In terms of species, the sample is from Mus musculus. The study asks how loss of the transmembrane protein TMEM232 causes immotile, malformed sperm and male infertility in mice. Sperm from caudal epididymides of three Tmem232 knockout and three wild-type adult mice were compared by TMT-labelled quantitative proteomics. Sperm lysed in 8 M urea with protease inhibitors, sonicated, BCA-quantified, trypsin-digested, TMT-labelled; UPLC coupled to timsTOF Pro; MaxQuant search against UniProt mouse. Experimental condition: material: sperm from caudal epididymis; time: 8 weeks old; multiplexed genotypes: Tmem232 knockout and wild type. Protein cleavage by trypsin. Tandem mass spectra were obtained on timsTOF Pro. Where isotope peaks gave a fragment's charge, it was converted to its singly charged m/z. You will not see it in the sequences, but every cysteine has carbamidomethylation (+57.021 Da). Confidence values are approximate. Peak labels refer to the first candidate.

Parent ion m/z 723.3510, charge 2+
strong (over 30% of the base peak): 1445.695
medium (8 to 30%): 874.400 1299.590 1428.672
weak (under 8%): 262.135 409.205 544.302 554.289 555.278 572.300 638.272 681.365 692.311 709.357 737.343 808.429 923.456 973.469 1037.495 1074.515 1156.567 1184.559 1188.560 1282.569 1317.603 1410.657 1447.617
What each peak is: y2 +DK at 262.135, y3 +F at 409.205, y5 +DN at 638.272, y6 +V at 737.343, y7 +H at 874.400, y8 +V at 973.469, y9 +T at 1074.515, y10 +N at 1188.560, y11 +E at 1317.603, b5 at 572.300, b6 +H at 709.357, b7 +V at 808.429, b8 +D at 923.456, b9 +N at 1037.495, b10 +F at 1184.559, b11 +D at 1299.590, b5-H2O at 554.289, b5-NH3 at 555.278, b11-NH3 at 1282.569, a5 at 544.302, a6 at 681.365, a10 at 1156.567, p at 1445.695
Sequence: KENTVHVDNFDK [0.99]
Chemical formula: C62H96N18O22
Cleavages seen: 11 of 11
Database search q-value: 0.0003
Protein match: Collagen alpha-5(VI) chain (Col6a5, A6H584)
Precursor neutral mass: 1444.687 Da